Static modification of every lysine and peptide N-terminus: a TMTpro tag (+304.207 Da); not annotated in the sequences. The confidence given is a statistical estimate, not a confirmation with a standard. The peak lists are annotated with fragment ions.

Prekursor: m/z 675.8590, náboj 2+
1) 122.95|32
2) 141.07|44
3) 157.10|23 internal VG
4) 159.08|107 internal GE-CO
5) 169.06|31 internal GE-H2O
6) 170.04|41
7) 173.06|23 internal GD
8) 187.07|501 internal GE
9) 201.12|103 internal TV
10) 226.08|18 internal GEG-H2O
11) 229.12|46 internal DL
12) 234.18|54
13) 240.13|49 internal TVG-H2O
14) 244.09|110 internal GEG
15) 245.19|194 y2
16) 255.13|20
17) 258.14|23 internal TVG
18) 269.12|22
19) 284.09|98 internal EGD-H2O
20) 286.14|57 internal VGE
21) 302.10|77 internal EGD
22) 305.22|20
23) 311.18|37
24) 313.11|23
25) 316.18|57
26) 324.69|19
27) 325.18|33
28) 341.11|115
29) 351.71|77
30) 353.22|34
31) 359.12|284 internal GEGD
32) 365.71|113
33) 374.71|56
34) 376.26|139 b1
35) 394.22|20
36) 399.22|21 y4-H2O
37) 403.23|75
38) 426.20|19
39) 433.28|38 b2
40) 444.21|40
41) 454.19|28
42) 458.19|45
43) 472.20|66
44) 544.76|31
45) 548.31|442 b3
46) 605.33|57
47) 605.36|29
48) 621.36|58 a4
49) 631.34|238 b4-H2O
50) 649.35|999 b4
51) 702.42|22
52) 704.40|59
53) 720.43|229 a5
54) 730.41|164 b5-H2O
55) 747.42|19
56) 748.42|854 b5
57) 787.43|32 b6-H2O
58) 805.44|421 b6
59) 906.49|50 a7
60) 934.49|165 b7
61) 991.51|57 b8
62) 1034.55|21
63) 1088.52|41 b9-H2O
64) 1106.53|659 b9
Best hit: AGDTVGEGDLL
Chance of being right: 99%
Close rivals: n/a
Mods: only the fixed ones | Molecular formula: C51[13C]7H96N12[15N]2O22 | Theoretical neutral mass: 1349.6999 Da | Intensity explained: 83% | Cleavages seen: 9 of 10 | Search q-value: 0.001 | Source protein: Propionyl-CoA carboxylase alpha chain, mitochondrial (Pcca, Q91ZA3) | Protein positions: 710-720 | Taxon: Mus musculus | Neutral mass: 1349.703 Da | Peptide ends: one end was not made by the enzyme | Residues the ladder does not order: none

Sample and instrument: The specimen is from Mus musculus. Proteolysis: trypsin. Note that fragmentation was by HCD.